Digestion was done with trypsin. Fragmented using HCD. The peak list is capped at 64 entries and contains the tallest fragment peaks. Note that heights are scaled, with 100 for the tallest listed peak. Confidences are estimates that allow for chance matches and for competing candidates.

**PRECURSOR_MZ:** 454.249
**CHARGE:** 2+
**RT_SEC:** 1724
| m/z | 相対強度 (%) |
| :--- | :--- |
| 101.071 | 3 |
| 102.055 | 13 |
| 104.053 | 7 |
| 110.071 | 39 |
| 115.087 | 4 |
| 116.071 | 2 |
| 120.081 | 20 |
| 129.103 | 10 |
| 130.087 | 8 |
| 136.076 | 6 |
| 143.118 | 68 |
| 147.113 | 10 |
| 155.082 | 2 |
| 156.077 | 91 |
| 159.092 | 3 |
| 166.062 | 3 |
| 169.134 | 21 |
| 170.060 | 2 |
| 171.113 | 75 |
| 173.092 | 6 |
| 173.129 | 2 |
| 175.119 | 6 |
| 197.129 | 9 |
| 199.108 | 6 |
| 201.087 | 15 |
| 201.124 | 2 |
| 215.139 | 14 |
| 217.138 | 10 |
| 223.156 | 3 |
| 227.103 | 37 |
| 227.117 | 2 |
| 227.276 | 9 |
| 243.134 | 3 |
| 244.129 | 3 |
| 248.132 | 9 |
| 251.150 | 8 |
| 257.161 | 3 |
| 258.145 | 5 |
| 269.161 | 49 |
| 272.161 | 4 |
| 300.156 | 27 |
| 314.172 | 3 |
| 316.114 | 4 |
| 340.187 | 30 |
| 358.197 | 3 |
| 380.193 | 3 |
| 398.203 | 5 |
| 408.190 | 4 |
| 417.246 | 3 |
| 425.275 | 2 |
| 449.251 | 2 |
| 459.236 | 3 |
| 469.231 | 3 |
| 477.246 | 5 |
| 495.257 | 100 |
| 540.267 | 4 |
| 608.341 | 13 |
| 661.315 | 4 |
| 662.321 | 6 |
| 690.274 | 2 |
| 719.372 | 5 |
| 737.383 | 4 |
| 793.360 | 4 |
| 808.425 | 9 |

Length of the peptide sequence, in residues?
8 residues long.

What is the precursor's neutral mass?
906.483 Da, calculated as (m/z − 1.00728) × 2.

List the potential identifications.
VAEIPELH
How sure: 99%

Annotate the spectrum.
495.257 y4, 156.077 y1, 171.113 b2, 143.118 a2, 269.161 y2, 110.071 immonium H, 227.103 PE internal, 340.187 EIP internal, 300.156 b3, 201.087 AE internal, 215.139 EI-CO internal, 608.341 y5, 102.055 immonium E, 248.132 y4 2+, 808.425 y7, 251.150 y2-H2O, 199.108 PE-CO internal, 173.092 AE-CO internal, 477.246 y4-H2O, 398.203 y3, 719.372 y6-H2O, 737.383 y6, 272.161 a3, 469.231 EIPE internal, 380.193 y3-H2O, 314.172 AEI internal, 243.134 EI internal